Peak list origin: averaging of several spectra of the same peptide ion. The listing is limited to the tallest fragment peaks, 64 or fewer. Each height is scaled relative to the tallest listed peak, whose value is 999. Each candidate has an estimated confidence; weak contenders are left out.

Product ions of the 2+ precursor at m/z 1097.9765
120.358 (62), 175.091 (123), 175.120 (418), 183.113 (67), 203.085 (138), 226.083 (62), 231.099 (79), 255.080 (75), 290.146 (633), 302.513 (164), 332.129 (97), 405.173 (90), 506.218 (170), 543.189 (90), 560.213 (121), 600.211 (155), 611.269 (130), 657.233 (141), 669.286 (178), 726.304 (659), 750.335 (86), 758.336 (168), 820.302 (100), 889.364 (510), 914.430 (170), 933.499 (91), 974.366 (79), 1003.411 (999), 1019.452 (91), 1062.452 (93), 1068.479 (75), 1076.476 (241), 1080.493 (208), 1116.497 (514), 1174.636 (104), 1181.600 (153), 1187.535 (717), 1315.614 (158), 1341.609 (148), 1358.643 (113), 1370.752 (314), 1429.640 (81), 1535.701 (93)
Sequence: MAENNGGY(+43.01)KAINYGYTDDR, probability 99%
Mods: carbamylation on Y8
Chemical formula: C92H135N27O34S
Explained intensity: 66%
Explained peaks: a2+ 175.091; y1+ 175.120; b2+ 203.085; y2+ 290.146; b3+ 332.129; y3+ 405.173; y4+ 506.218; b5-NH3+ 543.189; b5+ 560.213; b6-NH3+ 600.211; b7-NH3+ 657.233; y5+ 669.286; y6+ 726.304; y7+ 889.364; y8+ 1003.411; y9+ 1116.497; y10+ 1187.535; y11+ 1315.614

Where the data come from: The sample is from Escherichia coli. The fragmentation method was HCD.